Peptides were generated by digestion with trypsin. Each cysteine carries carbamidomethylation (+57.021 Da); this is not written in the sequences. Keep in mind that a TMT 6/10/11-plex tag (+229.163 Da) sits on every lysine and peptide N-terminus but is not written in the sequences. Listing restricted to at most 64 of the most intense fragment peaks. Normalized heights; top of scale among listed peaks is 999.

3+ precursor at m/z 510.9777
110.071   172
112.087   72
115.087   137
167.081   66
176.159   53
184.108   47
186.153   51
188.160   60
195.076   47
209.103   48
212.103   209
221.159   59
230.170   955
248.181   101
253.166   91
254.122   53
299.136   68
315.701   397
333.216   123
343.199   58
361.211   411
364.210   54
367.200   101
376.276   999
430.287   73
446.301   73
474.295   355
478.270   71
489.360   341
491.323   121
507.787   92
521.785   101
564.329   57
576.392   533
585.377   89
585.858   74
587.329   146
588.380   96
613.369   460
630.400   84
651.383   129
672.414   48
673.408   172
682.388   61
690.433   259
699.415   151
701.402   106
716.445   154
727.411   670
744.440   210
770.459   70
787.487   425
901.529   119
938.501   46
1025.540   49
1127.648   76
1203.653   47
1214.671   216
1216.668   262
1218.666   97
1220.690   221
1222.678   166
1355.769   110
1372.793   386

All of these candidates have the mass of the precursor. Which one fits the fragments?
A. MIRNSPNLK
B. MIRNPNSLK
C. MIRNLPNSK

Which one? B, MIRNPNSLK.

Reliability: firm, 99%
Matched peaks: 376.276 is y1, 489.360 is y2, 576.392 is y3, 690.433 is y4, 787.487 is y5, 901.529 is y6, 585.858 is y8²⁺, 361.211 is b1, 474.295 is b2, 630.400 is b3, 315.701 is b3²⁺, 744.440 is b4, 478.270 is b6²⁺, 521.785 is b7²⁺, 673.408 is y4-NH3, 770.459 is y5-NH3, 613.369 is b3-NH3, 727.411 is b4-NH3, 364.210 is b4-NH3²⁺, 938.501 is b6-NH3, 1025.540 is b7-NH3, 333.216 is a1, 446.301 is a2, 716.445 is a4, 184.108 is internal-NP-CO, 212.103 is internal-NP, 299.136 is internal-PNS, 112.087 is imm R-NH3, 230.170 is cleaved tag